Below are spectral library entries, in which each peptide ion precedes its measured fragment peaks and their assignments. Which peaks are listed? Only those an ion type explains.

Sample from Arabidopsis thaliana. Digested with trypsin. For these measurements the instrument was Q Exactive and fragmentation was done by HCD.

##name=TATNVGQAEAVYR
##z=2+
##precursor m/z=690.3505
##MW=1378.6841
101.071, 95 [immonium Q] / 136.076, 156 [immonium Y] / 145.098, 204 [a2] / 173.092, 254 [b2] / 175.119, 230 [y1] / 186.124, 93 [internal NV-28] / 198.088, 55 [internal TN-18] / 214.118, 116 [internal NV] / 216.098, 199 [internal TN] / 256.129, 87 [b3-18]
315.167, 53 [internal TNV] / 321.156, 55 [y2-17] / 338.181, 74 [y2] / 370.171, 77 [b4-18] / 388.181, 77 [b4] / 487.248, 46 [b5] / 508.289, 102 [y4] / 637.325, 121 [y5] / 708.363, 283 [y6] / 836.422, 94 [y7]
893.447, 999 [y8] / 992.520, 257 [y9] / 1106.544, 154 [y10]
ID confidence: 99%

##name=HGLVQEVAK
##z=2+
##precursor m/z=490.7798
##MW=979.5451
72.081, 591 [immonium V] / 84.045, 107 [immonium E-18] / 84.081, 459 [immonium K-17] / 86.097, 398 [immonium L/I] / 101.071, 110 [immonium Q] / 102.055, 170 [immonium E] / 110.072, 999 [immonium H] / 129.102, 559 [y1-18] / 130.087, 246 [y1-17] / 147.113, 343 [y1]
195.087, 212 [b2] / 201.123, 75 [y2-17] / 218.149, 235 [y2] / 290.161, 114 [b3-18] / 308.171, 138 [b3] / 341.219, 86 [internal LVQ] / 407.239, 161 [b4] / 535.298, 126 [b5] / 636.341, 61 [a6] / 664.340, 236 [b6]
843.485, 77 [y8]
ID confidence: 99%

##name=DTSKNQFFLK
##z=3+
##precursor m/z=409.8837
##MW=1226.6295
86.097, 389 [immonium L/I] / 87.056, 33 [immonium N] / 88.040, 303 [a1] / 101.071, 45 [immonium Q] / 120.081, 720 [immonium F] / 129.102, 999 [y1-18] / 130.086, 291 [y1-17] / 147.113, 408 [y1] / 189.087, 364 [a2] / 198.123, 44 [internal SK-18]
199.071, 46 [b2-18] / 216.134, 101 [internal SK] / 217.082, 104 [b2] / 243.108, 105 [internal NQ] / 260.196, 194 [y2] / 267.148, 59 [internal FF-28] / 295.143, 57 [internal FF] / 330.178, 30 [internal SKN] / 390.176, 102 [internal NQF] / 407.265, 211 [y3]
506.284, 28 [y8^2] / 537.241, 42 [internal NQFF] / 554.333, 75 [y4] / 665.363, 36 [y5-17] / 779.407, 39 [y6-17] / 796.433, 122 [y6]
ID confidence: 99%

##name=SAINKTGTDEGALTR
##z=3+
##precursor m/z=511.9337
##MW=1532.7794
131.082, 999 [a2] / 159.077, 390 [b2] / 175.119, 220 [y1] / 276.166, 112 [y2] / 389.248, 255 [y3] / 517.310, 490 [y5] / 574.795, 125 [y11^2] / 646.350, 312 [y6] / 761.365, 178 [y7] / 919.448, 405 [y9]
1002.481, 146 [y10-18] / 1020.494, 526 [y10]
ID confidence: 99%